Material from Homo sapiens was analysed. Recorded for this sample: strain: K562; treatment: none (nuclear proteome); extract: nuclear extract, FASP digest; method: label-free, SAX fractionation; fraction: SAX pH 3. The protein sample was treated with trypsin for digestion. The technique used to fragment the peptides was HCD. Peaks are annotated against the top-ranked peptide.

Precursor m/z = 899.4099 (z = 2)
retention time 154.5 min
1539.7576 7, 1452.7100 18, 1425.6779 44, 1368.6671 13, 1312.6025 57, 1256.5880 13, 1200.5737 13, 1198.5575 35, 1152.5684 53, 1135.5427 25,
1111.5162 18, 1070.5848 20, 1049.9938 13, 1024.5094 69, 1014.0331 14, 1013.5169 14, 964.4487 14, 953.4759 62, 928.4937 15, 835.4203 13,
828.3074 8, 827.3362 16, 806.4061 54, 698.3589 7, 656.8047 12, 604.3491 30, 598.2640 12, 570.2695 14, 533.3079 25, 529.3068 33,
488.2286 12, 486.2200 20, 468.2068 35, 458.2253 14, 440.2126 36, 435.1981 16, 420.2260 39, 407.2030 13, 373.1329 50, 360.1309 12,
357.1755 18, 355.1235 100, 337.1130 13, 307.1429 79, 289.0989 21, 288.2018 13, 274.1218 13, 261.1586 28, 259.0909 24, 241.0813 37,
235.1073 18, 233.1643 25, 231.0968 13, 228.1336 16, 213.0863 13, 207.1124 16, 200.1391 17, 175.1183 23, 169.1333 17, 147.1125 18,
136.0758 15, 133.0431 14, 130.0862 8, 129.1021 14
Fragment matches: y1-H2O = 129.1021, y1-NH3 = 130.0862, imm(C(cam)) = 133.0431, y1 = 147.1125, internal NL-CO = 200.1391, internal FS-CO = 207.1124, internal NL = 228.1336, a2 = 231.0968, internal FS = 235.1073, b2-H2O = 241.0813, b2 = 259.0909, internal LC(+57.02) = 274.1218, y2 = 307.1429, b3-H2O = 355.1235, internal ENL = 357.1755, internal C(+57.02)QA = 360.1309, b3 = 373.1329, y3 = 420.2260, a4 = 458.2253, b4-H2O = 468.2068, b4 = 486.2200, y4 = 533.3079, y5 = 604.3491, y11++ = 656.8047, y7 = 806.4061, b7-H2O = 827.3362, b7-NH3 = 828.3074, y8 = 953.4759, y9 = 1024.5094, y10-NH3 = 1135.5427, y10 = 1152.5684, y11 = 1312.6025, y12 = 1425.6779
Candidates, best first:
  EENLC(+57.02)QAFSDALLC(+57.02)K - 99%
Calculated monoisotopic mass: 1796.8073 Da | Precursor mass error: -1.2 ppm | Explained intensity: 66%